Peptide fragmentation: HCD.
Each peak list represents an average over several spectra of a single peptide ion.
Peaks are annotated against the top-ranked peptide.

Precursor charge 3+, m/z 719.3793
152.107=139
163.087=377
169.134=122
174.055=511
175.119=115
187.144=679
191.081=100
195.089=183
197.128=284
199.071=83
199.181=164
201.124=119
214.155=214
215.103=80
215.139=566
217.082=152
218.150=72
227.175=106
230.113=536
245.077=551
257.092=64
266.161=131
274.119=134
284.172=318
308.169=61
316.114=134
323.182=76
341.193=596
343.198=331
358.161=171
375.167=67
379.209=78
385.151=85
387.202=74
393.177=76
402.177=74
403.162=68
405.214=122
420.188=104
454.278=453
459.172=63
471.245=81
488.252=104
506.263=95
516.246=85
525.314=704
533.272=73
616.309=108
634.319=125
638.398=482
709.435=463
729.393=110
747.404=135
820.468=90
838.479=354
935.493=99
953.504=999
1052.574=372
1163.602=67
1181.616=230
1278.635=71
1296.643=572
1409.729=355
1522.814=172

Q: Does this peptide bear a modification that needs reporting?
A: Yes, namely oxidation to kynurenine on W3.

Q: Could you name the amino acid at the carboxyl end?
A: Lysine, symbol K.

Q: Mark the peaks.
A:
- 187.144: a2
- 195.089: GH internal
- 197.128: b2-18
- 199.181: LL-28 internal
- 215.103: VD internal
- 215.139: b2
- 217.082: DE-28 internal
- 227.175: LL internal
- 230.113: TQ internal
- 245.077: DE internal
- 266.161: y2-18
- 284.172: y2
- 308.169: LGH internal
- 316.114: DEA internal
- 323.182: y3-18
- 341.193: y3
- 343.198: TQL internal
- 358.161: LDE internal
- 375.167: TW[Trp->Kynurenin]T-18 internal
- 379.209: ALGH internal
- 387.202: b3-18
- 393.177: TW[Trp->Kynurenin]T internal
- 402.177: W[Trp->Kynurenin]TQ-18 internal
- 405.214: b3
- 420.188: W[Trp->Kynurenin]TQ internal
- 454.278: y4
- 459.172: DEVD internal
- 471.245: LLDE internal
- 488.252: b4-18
- 506.263: b4
- 525.314: y5
- 533.272: W[Trp->Kynurenin]TQL internal
- 616.309: b5-18
- 634.319: b5
- 638.398: y6
- 709.435: y7
- 729.393: b6-18
- 747.404: b6
- 820.468: y8-18
- 838.479: y8
- 935.493: y9-18
- 953.504: y9
- 1052.574: y10
- 1163.602: y11-18
- 1181.616: y11
- 1278.635: y12-18
- 1296.643: y12
- 1409.729: y13
- 1522.814: y14

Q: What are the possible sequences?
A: LTW[Trp->Kynurenin]TQLLDEVDEALALGHK [almost certain]

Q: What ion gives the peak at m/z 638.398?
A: At m/z 638.398: y6, corresponding to the last 6 residues (LALGHK), charge 1+.

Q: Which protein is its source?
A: 5-methyltetrahydropteroyltriglutamate--homocysteine methyltransferase (metE, P25665), residues 138 to 156.